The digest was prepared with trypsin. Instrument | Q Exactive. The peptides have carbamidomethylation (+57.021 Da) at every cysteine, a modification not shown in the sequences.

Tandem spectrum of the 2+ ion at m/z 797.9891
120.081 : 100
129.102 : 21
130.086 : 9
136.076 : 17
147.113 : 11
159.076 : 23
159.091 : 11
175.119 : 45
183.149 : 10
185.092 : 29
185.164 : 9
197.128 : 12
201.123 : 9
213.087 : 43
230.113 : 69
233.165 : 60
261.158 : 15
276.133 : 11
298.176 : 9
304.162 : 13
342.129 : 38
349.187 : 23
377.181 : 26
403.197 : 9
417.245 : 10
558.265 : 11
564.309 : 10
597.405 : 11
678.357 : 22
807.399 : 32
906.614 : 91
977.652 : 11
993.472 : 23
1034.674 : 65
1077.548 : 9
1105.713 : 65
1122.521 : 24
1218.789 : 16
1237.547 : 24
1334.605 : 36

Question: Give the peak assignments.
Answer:
175.12	y(1)
597.41	y(5)
906.61	y(8)
977.65	y(9)
1034.67	y(10)
1105.71	y(11)
1218.79	y(12)
159.08	b(2)
230.11	b(3)
377.18	b(4)
349.19	a(4)
197.13	int(PV)
276.13	int(GAF)
120.08	imm(F)

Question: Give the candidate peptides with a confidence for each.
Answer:
  TGAFIAGAPVLPVILR	99%
Probable co-eluting peptide: IFPDEWENFLER, charge 2, m/z 797.88; its peaks: b(2) 261.16, y(2) 304.16, y(3) 417.25, y(5) 678.36, y(6) 807.40, y(7) 993.47, y(8) 1122.52, y(9) 1237.55, y(10) 1334.61